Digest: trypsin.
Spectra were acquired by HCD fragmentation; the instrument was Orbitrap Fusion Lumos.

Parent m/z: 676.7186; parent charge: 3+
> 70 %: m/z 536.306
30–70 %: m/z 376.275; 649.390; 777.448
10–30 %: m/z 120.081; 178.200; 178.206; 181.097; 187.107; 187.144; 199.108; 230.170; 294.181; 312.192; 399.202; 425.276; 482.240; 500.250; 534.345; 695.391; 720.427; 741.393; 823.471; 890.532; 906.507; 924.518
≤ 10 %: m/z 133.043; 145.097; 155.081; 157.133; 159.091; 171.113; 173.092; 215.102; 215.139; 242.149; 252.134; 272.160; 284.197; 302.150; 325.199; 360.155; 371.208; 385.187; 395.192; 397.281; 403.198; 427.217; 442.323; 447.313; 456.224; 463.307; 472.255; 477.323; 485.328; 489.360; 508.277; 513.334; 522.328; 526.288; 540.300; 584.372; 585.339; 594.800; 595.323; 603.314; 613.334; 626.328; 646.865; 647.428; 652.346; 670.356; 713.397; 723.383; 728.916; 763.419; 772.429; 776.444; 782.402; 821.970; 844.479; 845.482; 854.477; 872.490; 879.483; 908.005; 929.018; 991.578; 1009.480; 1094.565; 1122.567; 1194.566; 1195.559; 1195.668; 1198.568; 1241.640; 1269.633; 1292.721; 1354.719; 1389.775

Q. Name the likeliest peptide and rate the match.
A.
* DVPTILPPGFTIGAIC[Carbamidomethyl]K[TMT6plex]	0.99

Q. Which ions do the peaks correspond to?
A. 120.081 imm F, 133.043 imm C(cam), 155.081 internal PG, 171.113 internal IG, 181.097 internal PT-H2O, 187.107 a2, 187.144 internal TI-CO, 199.108 internal PT, 215.102 b2, 215.139 internal TI, 230.170 whole tag, 242.149 internal IGA, 252.134 internal PPG, 272.160 internal TIG, 294.181 internal PTI-H2O, 302.150 internal PGF, 312.192 internal PTI, 325.199 y3++, 376.275 y1, 395.192 b4-H2O, 399.202 internal PPGF, 403.198 internal PGFT, 425.276 internal PTIL, 500.250 internal PPGFT, 508.277 b5-H2O, 522.328 internal PTILP, 526.288 b5, 536.306 y2, 613.334 internal PPGFTI, 646.865 y10++, 649.390 y3, 695.391 y11++, 720.427 y4, 777.448 y5, 872.490 b9-H2O, 890.532 y6, 991.578 y7, 1195.668 y9, 1292.721 y10, 1389.775 y11

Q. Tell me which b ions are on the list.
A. b2 and b5.

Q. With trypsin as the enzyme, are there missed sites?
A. No missed sites.

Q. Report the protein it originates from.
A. Porphobilinogen deaminase (Hmbs, P22907), residues 99 to 115.